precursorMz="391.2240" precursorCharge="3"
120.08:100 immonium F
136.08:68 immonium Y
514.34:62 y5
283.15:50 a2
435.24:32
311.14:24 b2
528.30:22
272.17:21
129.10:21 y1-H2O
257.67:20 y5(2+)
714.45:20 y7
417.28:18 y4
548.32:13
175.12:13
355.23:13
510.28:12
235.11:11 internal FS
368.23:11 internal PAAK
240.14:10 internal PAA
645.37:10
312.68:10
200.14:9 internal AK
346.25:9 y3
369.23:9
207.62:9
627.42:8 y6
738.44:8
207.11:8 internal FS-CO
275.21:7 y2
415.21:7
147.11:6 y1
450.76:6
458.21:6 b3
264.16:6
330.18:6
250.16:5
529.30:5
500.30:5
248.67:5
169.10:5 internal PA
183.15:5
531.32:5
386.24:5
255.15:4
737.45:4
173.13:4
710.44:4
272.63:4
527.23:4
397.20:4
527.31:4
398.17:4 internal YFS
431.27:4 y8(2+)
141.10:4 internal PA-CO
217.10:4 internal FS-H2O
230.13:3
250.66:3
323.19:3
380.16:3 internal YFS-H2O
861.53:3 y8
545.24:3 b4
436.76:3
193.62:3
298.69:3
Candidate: FYFSLPAAKK (near certain)
Chemical formula: C59H86N12O13 | Calculated mass: 1170.6437 Da | Error: +5.5 ppm | Cleavages seen: 8 of 9 | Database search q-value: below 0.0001

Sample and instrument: The analysed material came from Desulfofundulus sp. TPOSR. The study asks which enzymes a newly isolated thermophilic sulfate reducer uses to oxidise methanol, since its methyl transferase operon is incomplete. Cells were grown with sulfate and methanol, ethanol or lactate as electron donor, in medium with or without cobalt and vitamin B12, and whole-cell proteomes were compared by label-free quantification. Proteins were digested with trypsin. Spectra from Orbitrap Exploris 480, fragmentation method HCD.